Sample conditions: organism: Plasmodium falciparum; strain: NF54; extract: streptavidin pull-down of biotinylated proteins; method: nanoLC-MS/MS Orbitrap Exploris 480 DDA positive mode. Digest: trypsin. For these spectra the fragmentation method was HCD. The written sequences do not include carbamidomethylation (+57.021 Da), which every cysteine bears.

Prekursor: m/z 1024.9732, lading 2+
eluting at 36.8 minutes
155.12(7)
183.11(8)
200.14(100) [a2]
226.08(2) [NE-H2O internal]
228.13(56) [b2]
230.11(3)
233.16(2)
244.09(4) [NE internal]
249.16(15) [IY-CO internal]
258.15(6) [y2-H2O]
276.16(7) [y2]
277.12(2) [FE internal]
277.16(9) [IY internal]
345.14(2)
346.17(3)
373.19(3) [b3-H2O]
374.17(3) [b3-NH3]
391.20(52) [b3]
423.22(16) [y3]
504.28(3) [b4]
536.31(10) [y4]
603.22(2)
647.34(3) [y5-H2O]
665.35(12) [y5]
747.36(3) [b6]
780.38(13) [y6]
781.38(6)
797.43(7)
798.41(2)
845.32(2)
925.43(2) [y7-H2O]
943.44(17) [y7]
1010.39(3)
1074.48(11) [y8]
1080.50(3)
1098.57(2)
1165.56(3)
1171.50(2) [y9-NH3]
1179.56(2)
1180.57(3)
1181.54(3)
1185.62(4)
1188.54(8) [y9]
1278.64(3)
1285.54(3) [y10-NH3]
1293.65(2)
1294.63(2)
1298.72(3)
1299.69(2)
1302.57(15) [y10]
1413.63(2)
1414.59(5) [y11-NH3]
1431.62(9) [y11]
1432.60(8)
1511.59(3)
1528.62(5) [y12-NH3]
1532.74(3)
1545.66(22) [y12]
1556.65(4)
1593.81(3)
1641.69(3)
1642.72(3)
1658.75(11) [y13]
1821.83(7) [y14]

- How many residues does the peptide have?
  Peptide length = 16 residues.

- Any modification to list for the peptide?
  Negative.

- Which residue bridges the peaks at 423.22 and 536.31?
  Peak-to-peak difference 113.09; matches leucine or isoleucine (L/I), residue mass 113.08.

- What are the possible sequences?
  NIYLNENNMYDELFEK
Confidence: 99%

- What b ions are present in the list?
  b2, b3, b4 and b6.

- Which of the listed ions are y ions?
  y2, y3, y4, y5, y6, y7, y8, y9, y10, y11, y12, y13 and y14.